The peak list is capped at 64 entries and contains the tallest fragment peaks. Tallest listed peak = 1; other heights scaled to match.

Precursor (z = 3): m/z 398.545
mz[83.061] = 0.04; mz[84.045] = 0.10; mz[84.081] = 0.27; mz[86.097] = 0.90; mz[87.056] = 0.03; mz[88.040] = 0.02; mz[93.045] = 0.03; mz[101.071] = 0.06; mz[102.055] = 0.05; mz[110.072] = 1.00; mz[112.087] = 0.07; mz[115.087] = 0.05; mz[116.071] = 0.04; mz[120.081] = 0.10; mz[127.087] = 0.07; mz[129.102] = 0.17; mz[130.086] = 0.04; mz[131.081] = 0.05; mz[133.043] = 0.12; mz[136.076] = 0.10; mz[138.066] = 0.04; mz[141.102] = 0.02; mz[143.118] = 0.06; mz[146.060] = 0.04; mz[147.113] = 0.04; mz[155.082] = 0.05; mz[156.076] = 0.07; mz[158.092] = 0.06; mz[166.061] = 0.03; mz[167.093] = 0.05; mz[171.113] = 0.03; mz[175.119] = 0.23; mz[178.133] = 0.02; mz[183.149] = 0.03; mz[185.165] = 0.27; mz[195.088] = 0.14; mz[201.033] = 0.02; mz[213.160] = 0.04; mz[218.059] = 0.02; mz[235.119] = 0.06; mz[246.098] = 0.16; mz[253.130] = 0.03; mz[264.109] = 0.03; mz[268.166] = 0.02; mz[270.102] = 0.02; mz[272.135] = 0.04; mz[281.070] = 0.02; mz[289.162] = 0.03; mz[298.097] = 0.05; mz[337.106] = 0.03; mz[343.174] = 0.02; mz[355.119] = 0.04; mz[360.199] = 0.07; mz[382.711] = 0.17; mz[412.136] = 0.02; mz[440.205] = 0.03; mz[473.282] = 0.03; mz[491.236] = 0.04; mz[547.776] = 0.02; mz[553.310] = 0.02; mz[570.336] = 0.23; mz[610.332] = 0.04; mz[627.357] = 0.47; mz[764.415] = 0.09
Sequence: VLGC(cam)HGPLANR (very strong)
Modified residues: carbamidomethylation on C4 | Molecular formula: C50H84N18O14S | Theoretical neutral mass: 1192.6135 Da | Intensity explained: 72% | Bonds covered: 9 of 10 | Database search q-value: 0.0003 | Precursor neutral mass: 1192.613 Da | Order taken from the database: G3-C4
Ion assignments:
Imm-H 110.072
Imm-L/I 86.097
y6 627.357
a2 185.165
y5 570.336
y1 175.119
y7²⁺ 382.711
internal HG 195.088
Imm-C(cam) 133.043
y7 764.415
internal GP-CO 127.087
y3 360.199
Imm-R-NH3 112.087
internal LG-CO 143.118
y1-NH3 158.092
internal HG-CO 167.093
internal GP 155.082
internal C(cam)H 298.097
y6-NH3 610.332
internal GC(cam)H 355.119
y2-NH3 272.135
y9²⁺ 491.236
b2 213.160
y2 289.162
y4 473.282
Imm-N 87.056
internal LG 171.113
internal GC(cam)HG 412.136
y3-NH3 343.174
internal GC(cam) 218.059
internal C(cam)H-CO 270.102
y10²⁺ 547.776
y5-NH3 553.310
internal GPL 268.166

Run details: Proteins were proteolysed with trypsin. Dissociation method: HCD.